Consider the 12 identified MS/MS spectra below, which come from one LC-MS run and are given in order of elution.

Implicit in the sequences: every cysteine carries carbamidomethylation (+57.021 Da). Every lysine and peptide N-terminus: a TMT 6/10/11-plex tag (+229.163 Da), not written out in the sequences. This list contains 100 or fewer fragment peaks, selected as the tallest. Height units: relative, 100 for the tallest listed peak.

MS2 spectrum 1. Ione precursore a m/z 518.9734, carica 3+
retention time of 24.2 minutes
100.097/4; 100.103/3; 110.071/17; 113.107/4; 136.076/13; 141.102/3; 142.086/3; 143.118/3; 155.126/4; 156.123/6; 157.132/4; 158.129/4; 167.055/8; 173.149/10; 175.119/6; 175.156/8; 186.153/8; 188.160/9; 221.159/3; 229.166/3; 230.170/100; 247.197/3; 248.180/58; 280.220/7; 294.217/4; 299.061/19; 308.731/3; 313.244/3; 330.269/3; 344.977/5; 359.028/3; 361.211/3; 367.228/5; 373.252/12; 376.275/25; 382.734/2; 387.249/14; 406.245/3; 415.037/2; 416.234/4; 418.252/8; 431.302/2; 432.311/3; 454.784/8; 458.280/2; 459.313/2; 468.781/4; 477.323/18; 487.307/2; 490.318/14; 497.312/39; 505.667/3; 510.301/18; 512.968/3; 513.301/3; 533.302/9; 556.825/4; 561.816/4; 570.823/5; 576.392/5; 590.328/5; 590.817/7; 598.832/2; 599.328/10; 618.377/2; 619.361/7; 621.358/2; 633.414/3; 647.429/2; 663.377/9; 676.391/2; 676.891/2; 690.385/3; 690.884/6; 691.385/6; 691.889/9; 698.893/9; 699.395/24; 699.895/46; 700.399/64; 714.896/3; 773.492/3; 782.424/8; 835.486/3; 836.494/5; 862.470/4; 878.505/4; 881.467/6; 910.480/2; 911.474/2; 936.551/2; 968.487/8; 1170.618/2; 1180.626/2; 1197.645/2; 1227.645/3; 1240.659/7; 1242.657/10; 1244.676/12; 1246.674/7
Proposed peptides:
- KGEYENK (fairly confident)
Formula: C61[13C]12H118N13[15N]3O20
Theoretical neutral mass: 1553.9022 Da
Explained intensity: 26%
Cleavages seen: 6 of 6
Marked peaks:
230.170 → cleaved tag
376.275 → y1
387.249 → b3²⁺
490.318 → y2
136.076 → immonium Y
533.302 → b5²⁺
968.487 → y6
782.424 → y4
619.361 → y3
590.328 → b6²⁺
294.217 → b1²⁺
468.781 → b4²⁺
513.301 → parent-NH3³⁺
773.492 → b3
512.968 → parent-H2O³⁺
936.551 → b4
911.474 → y5

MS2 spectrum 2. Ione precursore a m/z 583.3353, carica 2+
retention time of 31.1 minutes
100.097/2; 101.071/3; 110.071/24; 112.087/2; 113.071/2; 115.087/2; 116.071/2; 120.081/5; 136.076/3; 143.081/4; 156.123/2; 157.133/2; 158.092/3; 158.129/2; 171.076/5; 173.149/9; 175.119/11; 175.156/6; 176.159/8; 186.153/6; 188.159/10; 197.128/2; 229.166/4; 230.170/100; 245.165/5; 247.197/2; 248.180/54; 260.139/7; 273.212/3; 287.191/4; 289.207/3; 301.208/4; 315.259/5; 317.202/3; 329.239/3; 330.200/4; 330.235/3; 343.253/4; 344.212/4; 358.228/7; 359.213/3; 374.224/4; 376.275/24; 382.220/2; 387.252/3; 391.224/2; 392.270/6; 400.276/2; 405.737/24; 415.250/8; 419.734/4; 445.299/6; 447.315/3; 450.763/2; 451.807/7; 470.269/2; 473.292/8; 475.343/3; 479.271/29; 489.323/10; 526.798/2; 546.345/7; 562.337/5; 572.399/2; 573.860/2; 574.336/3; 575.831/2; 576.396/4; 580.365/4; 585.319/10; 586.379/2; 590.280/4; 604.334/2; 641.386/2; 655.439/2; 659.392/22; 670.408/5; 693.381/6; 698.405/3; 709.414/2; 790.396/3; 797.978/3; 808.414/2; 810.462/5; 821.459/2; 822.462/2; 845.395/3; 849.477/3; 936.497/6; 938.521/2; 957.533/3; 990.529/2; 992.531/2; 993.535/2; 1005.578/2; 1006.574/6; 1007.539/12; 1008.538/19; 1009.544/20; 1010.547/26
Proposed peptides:
- SGVMGEK (fairly confident)
Formula: C44[13C]8H90N10[15N]2O15S
Theoretical neutral mass: 1164.6578 Da
Explained intensity: 24%
Cleavages seen: 5 of 6
Marked peaks:
230.170 → cleaved tag
376.275 → y1
473.292 → b3
693.381 → y4
445.299 → a3
562.337 → y3
374.224 → b2
317.202 → b1
790.396 → b6
574.336 → parent-H2O²⁺
289.207 → a1
849.477 → y6
604.334 → b4

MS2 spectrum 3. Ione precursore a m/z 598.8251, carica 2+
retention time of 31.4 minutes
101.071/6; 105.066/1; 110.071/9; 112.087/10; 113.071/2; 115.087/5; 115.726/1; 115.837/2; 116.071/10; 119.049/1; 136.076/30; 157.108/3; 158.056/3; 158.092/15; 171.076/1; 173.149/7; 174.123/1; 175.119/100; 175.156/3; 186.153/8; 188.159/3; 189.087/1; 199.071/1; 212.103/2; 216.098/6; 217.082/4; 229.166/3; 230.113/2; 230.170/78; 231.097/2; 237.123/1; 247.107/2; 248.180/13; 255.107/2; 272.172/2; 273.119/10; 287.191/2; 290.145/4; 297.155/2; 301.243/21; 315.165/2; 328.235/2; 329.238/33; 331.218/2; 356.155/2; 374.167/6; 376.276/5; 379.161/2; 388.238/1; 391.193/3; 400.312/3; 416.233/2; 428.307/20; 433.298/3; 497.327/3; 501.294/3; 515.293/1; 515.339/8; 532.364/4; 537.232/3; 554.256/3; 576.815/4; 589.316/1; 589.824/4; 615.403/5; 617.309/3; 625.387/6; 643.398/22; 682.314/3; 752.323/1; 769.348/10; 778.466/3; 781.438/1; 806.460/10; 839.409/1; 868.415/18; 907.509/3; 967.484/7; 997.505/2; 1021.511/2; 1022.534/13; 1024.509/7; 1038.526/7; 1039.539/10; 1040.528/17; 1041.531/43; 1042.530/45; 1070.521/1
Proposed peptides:
- VVSQYTDR (confident)
Formula: C49[13C]4H86N13[15N]O17
Theoretical neutral mass: 1195.6400 Da
Explained intensity: 64%
Cleavages seen: 7 of 7
Marked peaks:
175.119 → y1
230.170 → cleaved tag
329.238 → b1
136.076 → immonium Y
643.398 → b4
301.243 → a1
428.307 → b2
868.415 → y7
158.092 → y1-NH3
1022.534 → b7
769.348 → y6
112.087 → immonium R-NH3
273.119 → y2-NH3
806.460 → b5
515.339 → b3
101.071 → immonium Q
374.167 → y3-NH3
625.387 → b4-H2O
216.098 → int SQ
615.403 → a4
589.824 → parent-H2O²⁺
290.145 → y2
217.082 → int TD
554.256 → y4
537.232 → y4-NH3
400.312 → a2
391.193 → y3
778.466 → a5
157.108 → y1-H2O
907.509 → b6
497.327 → b3-H2O
682.314 → y5
379.161 → int SQY
315.165 → int VSQ
297.155 → int VSQ-H2O
752.323 → y6-NH3
199.071 → int TD-H2O
189.087 → int TD-CO

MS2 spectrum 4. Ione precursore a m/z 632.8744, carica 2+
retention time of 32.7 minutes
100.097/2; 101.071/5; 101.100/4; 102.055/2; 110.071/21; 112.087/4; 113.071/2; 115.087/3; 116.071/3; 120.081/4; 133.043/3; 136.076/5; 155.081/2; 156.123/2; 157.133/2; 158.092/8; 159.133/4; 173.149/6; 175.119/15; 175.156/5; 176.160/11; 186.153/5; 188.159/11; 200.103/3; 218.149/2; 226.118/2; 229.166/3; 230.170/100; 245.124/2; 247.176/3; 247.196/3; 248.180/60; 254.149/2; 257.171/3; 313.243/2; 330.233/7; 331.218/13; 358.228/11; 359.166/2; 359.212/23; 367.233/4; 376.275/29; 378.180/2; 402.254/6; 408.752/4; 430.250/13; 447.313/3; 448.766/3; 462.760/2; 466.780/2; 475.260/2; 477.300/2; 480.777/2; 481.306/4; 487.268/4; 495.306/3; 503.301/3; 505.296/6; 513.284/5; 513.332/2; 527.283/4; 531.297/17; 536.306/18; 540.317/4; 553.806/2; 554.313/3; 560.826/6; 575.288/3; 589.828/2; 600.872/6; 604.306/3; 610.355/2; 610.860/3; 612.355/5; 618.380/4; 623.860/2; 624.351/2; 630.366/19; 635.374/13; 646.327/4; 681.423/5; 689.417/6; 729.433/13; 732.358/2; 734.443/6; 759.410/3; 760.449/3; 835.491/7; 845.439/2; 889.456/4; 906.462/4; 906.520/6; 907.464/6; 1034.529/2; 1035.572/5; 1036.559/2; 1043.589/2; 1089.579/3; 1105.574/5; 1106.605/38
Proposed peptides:
- EATVVCK (fairly confident)
Formula: C49[13C]8H99N11[15N]2O16S
Theoretical neutral mass: 1263.7263 Da
Explained intensity: 43%
Cleavages seen: 6 of 6
Marked peaks:
230.170 → cleaved tag
376.275 → y1
359.212 → b1
630.366 → b4
536.306 → y2
531.297 → b3
635.374 → y3
331.218 → a1
430.250 → b2
729.433 → b5
835.491 → y5
906.520 → y6
402.254 → a2
734.443 → y4
513.284 → b3-H2O
612.355 → b4-H2O
889.456 → b6
133.043 → immonium C(cam)
503.301 → a3
623.860 → parent-H2O²⁺
102.055 → immonium E
624.351 → parent-NH3²⁺
Likely co-fragmented peptide: QFIAAQGGSR, charge 2, m/z 632.35; its peaks: y1 175.119, b2 505.296, y6 575.288, b3 618.380, y7 646.327, b4 689.417, y8 759.410, b5 760.449

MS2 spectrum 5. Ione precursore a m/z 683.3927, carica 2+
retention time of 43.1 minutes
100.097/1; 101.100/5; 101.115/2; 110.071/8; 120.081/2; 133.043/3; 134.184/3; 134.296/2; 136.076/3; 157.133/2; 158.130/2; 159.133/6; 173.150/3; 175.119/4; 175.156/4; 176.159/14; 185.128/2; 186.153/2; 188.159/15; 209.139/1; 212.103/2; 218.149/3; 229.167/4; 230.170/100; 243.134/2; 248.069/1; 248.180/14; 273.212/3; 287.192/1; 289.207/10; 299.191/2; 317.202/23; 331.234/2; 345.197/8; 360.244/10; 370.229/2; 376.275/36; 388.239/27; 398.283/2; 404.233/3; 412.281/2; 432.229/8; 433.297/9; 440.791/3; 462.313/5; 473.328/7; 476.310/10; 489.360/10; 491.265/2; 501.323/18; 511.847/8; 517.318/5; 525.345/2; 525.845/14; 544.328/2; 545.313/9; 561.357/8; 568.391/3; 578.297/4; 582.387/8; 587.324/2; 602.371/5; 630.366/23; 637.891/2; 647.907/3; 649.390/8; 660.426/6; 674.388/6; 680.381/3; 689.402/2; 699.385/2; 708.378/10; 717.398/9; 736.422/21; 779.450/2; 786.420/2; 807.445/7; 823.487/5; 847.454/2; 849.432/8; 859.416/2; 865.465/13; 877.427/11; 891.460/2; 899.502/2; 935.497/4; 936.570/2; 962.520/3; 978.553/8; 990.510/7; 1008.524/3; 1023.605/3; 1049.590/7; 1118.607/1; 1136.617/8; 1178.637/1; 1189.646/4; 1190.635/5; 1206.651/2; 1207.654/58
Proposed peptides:
- SALESCIK (confident)
Formula: C53[13C]8H106N12[15N]2O18S
Theoretical neutral mass: 1364.7739 Da
Explained intensity: 51%
Cleavages seen: 7 of 7
Marked peaks:
230.170 → cleaved tag
376.275 → y1
388.239 → b2
630.366 → b4
317.202 → b1
736.422 → y4
501.323 → b3
865.465 → y5
877.427 → b6
360.244 → a2
289.207 → a1
489.360 → y2
717.398 → b5
978.553 → y6
649.390 → y3
849.432 → a6
1049.590 → y7
990.510 → b7
473.328 → a3
674.388 → parent-H2O²⁺
602.371 → a4
133.043 → immonium C(cam)
962.520 → a7
370.229 → b2-H2O
847.454 → y5-H2O
859.416 → b6-H2O
689.402 → a5
699.385 → b5-H2O

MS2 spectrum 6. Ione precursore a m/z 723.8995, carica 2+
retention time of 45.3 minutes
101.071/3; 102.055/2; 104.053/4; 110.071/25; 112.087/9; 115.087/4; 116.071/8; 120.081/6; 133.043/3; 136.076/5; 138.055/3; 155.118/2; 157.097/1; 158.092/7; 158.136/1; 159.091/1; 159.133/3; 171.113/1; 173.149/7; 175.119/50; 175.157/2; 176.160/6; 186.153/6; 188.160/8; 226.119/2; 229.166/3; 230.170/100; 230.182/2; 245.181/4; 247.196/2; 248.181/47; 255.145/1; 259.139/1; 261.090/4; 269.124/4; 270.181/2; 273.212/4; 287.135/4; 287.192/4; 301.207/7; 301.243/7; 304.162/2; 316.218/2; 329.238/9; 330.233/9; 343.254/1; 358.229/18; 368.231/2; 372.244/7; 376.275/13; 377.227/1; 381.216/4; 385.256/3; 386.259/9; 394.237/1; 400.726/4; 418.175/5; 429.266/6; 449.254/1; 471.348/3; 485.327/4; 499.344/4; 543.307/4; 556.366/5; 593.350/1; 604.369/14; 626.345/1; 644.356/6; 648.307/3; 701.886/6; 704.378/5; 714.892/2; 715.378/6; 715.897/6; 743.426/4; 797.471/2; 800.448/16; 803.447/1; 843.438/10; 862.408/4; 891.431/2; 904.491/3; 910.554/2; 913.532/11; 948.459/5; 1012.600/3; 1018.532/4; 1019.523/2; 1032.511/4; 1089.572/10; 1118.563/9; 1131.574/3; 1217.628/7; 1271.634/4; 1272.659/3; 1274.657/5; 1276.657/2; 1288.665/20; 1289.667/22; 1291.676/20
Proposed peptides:
- QANTVGLVMER (confident)
Formula: C58[13C]4H108N17[15N]O19S
Theoretical neutral mass: 1445.7863 Da
Explained intensity: 41%
Cleavages seen: 10 of 10
Marked peaks:
230.170 → cleaved tag
175.119 → y1
358.229 → b1
800.448 → b6
913.532 → b7
1089.572 → y10
330.233 → a1
112.087 → immonium R-NH3
158.092 → y1-NH3
644.356 → b4
429.266 → b2
704.378 → y6
418.175 → y3-NH3
543.307 → b3
104.053 → immonium M
287.135 → y2-NH3
1018.532 → y9
743.426 → b5
904.491 → y8
101.071 → immonium Q
1012.600 → b8
102.055 → immonium E
714.892 → parent-H2O²⁺
304.162 → y2
270.181 → int VGL
803.447 → y7
626.345 → b4-H2O
Likely co-fragmented peptide: VGIGPGSICTTR, charge 2, m/z 723.90; its peaks: b2 386.259, b3 499.344, b4 556.366, b7 797.471, y8 891.431, b8 910.554, y9 948.459, y11 1118.563

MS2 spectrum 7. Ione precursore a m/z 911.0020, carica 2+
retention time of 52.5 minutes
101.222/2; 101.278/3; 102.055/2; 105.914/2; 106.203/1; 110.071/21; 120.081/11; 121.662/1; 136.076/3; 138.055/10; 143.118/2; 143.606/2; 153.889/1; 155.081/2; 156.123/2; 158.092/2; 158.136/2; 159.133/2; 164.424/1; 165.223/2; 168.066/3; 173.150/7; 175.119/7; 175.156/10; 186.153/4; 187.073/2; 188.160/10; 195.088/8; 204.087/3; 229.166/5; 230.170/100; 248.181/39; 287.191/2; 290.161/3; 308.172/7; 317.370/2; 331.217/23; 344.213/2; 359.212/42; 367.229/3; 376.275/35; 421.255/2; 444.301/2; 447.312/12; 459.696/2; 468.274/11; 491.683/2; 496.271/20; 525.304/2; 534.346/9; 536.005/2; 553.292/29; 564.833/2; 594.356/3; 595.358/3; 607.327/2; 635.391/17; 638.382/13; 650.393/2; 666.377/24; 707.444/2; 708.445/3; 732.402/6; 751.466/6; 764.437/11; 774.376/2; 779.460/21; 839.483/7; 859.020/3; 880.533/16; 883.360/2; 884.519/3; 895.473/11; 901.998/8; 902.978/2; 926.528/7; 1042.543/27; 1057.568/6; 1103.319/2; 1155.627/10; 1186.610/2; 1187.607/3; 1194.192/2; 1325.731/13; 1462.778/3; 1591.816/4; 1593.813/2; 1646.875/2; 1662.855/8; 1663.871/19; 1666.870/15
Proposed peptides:
- EHGLIFMETSAK (confident)
Formula: C76[13C]8H135N17[15N]2O23S
Theoretical neutral mass: 1819.9908 Da
Explained intensity: 66%
Cleavages seen: 11 of 11
Marked peaks:
230.170 → cleaved tag
359.212 → b1
376.275 → y1
553.292 → b3
1042.543 → y7
666.377 → b4
331.217 → a1
110.071 → immonium H
779.460 → b5
496.271 → b2
635.391 → y4
638.382 → a4
1325.731 → y10
447.312 → y2
120.081 → immonium F
468.274 → a2
895.473 → y6
764.437 → y5
1155.627 → y8
534.346 → y3
195.088 → int HG
901.998 → parent-H2O²⁺
308.172 → int HGL
926.528 → b6
1057.568 → b7
751.466 → a5
1462.778 → y11
421.255 → int HGLI
1186.610 → b8
102.055 → immonium E

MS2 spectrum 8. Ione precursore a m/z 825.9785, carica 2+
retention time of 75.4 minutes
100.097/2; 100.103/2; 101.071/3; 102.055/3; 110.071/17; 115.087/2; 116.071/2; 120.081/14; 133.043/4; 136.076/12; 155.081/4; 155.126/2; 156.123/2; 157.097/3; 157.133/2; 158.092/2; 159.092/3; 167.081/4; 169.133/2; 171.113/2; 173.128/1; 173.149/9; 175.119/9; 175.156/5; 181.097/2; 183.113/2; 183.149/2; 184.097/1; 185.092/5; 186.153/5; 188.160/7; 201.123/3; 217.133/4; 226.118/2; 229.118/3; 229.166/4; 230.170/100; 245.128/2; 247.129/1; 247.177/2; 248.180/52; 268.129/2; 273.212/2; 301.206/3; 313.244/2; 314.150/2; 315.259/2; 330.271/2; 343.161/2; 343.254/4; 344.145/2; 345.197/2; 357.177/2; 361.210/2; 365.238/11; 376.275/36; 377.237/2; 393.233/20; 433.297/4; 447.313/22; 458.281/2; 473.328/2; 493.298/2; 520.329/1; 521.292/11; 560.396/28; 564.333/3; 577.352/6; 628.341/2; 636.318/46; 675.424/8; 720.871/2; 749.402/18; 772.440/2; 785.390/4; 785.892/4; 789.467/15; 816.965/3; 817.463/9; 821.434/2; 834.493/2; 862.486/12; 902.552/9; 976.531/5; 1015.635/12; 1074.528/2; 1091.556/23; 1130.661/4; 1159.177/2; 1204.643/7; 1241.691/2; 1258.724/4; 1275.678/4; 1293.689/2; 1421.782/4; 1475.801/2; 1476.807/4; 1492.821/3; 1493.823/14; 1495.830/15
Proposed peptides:
- YQDLINDIAK (confident)
Formula: C69[13C]8H125N15[15N]2O22
Theoretical neutral mass: 1649.9394 Da
Explained intensity: 60%
Cleavages seen: 9 of 9
Marked peaks:
230.170 → cleaved tag
636.318 → b3
376.275 → y1
560.396 → y3
1091.556 → b7
447.313 → y2
393.233 → b1
749.402 → b4
789.467 → y5
1015.635 → y7
862.486 → b5
136.076 → immonium Y
365.238 → a1
521.292 → b2
817.463 → parent-NH3²⁺
902.552 → y6
675.424 → y4
1204.643 → b8
976.531 → b6
1130.661 → y8
1275.678 → b9
1258.724 → y9
201.123 → int DL-CO
101.071 → immonium Q
229.118 → int DL
816.965 → parent-H2O²⁺
493.298 → a2
357.177 → int QDL
772.440 → y5-NH3
834.493 → a5
343.161 → int IND
1074.528 → b7-NH3
1241.691 → y9-NH3

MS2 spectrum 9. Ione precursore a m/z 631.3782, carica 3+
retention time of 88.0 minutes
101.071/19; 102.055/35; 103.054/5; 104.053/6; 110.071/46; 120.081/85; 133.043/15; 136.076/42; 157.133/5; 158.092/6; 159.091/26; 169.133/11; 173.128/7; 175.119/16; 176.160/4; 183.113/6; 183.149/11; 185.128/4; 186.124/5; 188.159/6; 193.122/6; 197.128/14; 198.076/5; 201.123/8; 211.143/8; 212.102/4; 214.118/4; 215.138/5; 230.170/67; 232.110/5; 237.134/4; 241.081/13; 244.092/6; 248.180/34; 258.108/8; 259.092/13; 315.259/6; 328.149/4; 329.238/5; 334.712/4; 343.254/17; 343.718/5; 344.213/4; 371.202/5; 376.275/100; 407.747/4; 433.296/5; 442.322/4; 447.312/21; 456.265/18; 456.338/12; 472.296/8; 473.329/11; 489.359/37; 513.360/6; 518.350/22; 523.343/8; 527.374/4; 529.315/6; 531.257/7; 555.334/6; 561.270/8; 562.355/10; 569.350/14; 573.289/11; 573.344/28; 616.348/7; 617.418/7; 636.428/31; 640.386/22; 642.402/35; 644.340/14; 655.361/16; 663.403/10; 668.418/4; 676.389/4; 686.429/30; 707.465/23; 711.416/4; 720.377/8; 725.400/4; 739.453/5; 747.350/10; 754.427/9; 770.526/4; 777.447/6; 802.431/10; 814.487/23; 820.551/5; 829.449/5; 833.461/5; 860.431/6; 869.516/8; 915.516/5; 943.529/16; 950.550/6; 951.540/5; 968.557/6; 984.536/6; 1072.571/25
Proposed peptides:
- IETLQEEIAFLK (confident)
Formula: C82[13C]8H148N16[15N]2O25
Theoretical neutral mass: 1891.1072 Da
Explained intensity: 42%
Cleavages seen: 11 of 11
Marked peaks:
376.275 → y1
120.081 → immonium F
230.170 → cleaved tag
489.359 → y2
102.055 → immonium E
636.428 → y3
686.429 → b4
573.344 → b3
1072.571 → b7
814.487 → b5
707.465 → y4
101.071 → immonium Q
343.254 → b1
943.529 → b6
472.296 → b2
555.334 → b3-H2O
315.259 → a1
820.551 → y5
668.418 → b4-H2O

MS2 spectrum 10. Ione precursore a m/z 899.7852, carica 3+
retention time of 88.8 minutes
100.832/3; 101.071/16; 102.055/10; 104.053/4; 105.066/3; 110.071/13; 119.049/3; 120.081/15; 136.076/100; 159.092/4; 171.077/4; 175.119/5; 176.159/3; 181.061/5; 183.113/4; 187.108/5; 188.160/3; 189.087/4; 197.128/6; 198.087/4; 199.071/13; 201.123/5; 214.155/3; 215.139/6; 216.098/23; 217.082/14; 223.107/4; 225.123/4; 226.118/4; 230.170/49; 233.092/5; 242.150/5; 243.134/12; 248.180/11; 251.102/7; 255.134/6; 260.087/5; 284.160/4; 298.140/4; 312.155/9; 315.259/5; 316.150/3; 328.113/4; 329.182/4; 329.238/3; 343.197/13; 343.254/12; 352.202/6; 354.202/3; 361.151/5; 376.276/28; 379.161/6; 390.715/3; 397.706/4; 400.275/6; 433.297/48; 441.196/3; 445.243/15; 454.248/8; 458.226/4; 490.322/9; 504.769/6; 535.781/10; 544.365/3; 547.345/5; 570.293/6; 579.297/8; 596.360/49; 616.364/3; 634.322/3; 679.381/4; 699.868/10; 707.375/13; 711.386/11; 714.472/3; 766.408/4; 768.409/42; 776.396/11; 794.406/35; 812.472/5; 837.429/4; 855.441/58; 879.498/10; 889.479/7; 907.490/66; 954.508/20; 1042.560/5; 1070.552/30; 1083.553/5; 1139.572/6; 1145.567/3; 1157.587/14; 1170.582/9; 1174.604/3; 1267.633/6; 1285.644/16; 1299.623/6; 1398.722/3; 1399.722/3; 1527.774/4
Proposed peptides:
- LFGCSLYSQLESEVSGDYGK (confident)
Formula: C114[13C]8H187N25[15N]2O39S
Theoretical neutral mass: 2696.3409 Da
Explained intensity: 80%
Cleavages seen: 19 of 19
Marked peaks:
136.076 → immonium Y
907.490 → b6
855.441 → y6
230.170 → cleaved tag
596.360 → y3
433.297 → y2
768.409 → y5
794.406 → b5
1070.552 → b7
376.276 → y1
216.098 → int SQ
954.508 → y7
101.071 → immonium Q
1285.644 → b9
120.081 → immonium F
217.082 → int ES
1157.587 → b8
707.375 → b4
199.071 → int ES-H2O
343.254 → b1
243.134 → int LE
711.386 → y4
776.396 → b5-H2O
102.055 → immonium E
879.498 → a6
490.322 → b2
1170.582 → y9
889.479 → b6-H2O
251.102 → int YS
379.161 → int YSQ
215.139 → int LE-CO
1139.572 → b8-H2O
1299.623 → y10
1267.633 → b9-H2O
1042.560 → a7
361.151 → int CSL
233.092 → int YS-H2O
1083.553 → y8
547.345 → b3
201.123 → int SL
242.150 → int QL
315.259 → a1
260.087 → int SGD
187.108 → int VS
329.182 → int SQL
189.087 → int ES-CO
766.408 → a5
679.381 → a4
837.429 → y6-H2O
225.123 → int LE-H2O
298.140 → int SEV-H2O
458.226 → int SQLE
198.087 → int SQ-H2O
183.113 → int SL-H2O
223.107 → int YS-CO
1527.774 → b11
1399.722 → b10 isotope
1398.722 → b10
214.155 → int QL-CO
316.150 → int SEV

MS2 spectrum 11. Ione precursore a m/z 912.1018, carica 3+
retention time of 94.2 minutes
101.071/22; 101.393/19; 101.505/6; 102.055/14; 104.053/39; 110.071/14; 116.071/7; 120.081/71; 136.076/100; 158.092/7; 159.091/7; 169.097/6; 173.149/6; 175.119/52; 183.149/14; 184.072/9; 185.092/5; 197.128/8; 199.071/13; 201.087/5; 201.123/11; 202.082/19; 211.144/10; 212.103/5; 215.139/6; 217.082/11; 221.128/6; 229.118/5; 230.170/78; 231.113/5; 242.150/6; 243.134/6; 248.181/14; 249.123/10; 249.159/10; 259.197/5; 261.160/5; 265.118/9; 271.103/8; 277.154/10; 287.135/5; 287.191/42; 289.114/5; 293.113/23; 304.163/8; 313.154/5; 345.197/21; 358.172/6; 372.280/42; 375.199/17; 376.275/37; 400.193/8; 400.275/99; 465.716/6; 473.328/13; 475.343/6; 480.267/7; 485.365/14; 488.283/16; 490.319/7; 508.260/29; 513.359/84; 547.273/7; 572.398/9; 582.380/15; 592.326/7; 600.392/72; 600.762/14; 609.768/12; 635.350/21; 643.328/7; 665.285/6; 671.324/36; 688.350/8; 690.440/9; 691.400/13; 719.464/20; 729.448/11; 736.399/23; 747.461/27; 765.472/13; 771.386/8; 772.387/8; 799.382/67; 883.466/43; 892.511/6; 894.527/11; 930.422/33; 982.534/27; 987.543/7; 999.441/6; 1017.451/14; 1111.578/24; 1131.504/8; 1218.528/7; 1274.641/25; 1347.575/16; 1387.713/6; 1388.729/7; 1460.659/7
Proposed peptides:
- DYYQMSNSELYEVFTFLAER (confident)
Formula: C122[13C]4H181N26[15N]O39S
Theoretical neutral mass: 2733.2835 Da
Explained intensity: 57%
Cleavages seen: 19 of 19
Marked peaks:
136.076 → immonium Y
230.170 → cleaved tag
120.081 → immonium F
799.382 → b4
175.119 → y1
883.466 → y7
104.053 → immonium M
671.324 → b3
930.422 → b5
508.260 → b2
982.534 → y8
1274.641 → y10
1111.578 → y9
736.399 → y6
293.113 → int YE
101.071 → immonium Q
345.197 → b1
635.350 → y5
202.082 → int SN
375.199 → y3
1347.575 → b9
488.283 → y4
102.055 → immonium E
1017.451 → b6
199.071 → int SE-H2O
217.082 → int SE
201.123 → int EV-CO
249.159 → int LY-CO
249.123 → int FT
277.154 → int LY
184.072 → int SN-H2O
265.118 → int YE-CO
304.163 → y2
1131.504 → b7
271.103 → int SNS-H2O
771.386 → a4
480.267 → a2
158.092 → y1-NH3
643.328 → a3
1460.659 → b10
1218.528 → b8
1387.713 → y11
358.172 → y3-NH3
243.134 → int EL
221.128 → int FT-CO
999.441 → b6-H2O
215.139 → int EL-CO
261.160 → int FL
289.114 → int SNS
201.087 → int AE
229.118 → int EV
287.135 → y2-NH3
231.113 → int FT-H2O

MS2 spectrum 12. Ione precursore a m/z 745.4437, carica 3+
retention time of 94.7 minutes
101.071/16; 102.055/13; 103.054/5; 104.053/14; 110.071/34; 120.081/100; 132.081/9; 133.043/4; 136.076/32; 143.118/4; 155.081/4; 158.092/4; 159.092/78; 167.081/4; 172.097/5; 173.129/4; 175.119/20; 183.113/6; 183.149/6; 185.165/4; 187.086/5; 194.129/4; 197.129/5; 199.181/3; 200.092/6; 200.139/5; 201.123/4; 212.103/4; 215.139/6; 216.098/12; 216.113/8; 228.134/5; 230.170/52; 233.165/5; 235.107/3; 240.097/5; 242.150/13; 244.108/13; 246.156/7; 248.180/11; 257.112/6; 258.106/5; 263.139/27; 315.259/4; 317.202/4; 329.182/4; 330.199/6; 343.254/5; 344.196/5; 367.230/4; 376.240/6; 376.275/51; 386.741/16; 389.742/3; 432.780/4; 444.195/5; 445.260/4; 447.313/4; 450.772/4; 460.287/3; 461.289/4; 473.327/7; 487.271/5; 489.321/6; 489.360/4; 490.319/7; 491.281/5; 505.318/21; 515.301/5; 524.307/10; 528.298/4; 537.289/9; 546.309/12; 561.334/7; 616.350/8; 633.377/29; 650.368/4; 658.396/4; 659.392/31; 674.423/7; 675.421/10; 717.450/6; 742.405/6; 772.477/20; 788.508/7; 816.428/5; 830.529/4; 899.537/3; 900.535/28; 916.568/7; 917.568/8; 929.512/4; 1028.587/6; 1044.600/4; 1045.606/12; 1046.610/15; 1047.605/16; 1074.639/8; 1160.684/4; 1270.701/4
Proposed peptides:
- SQTLLQFITNIIQEK (confident)
Formula: C96[13C]8H174N22[15N]2O29
Theoretical neutral mass: 2233.3088 Da
Explained intensity: 39%
Cleavages seen: 11 of 14
Marked peaks:
120.081 → immonium F
230.170 → cleaved tag
376.275 → y1
659.392 → b4
633.377 → y3
900.535 → b6
505.318 → y2
772.477 → b5
101.071 → immonium Q
1047.605 → b7
102.055 → immonium E
546.309 → b3
616.350 → y3-NH3
1074.639 → y7
1160.684 → b8
329.182 → int ITN
528.298 → b3-H2O
445.260 → b2
317.202 → b1

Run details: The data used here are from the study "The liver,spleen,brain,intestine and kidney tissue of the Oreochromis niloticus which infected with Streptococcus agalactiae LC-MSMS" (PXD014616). This one is from Oreochromis niloticus niloticus. Sample conditions: fraction: 10. Digest: trypsin. MS instrument: Q Exactive | fragmentation: HCD.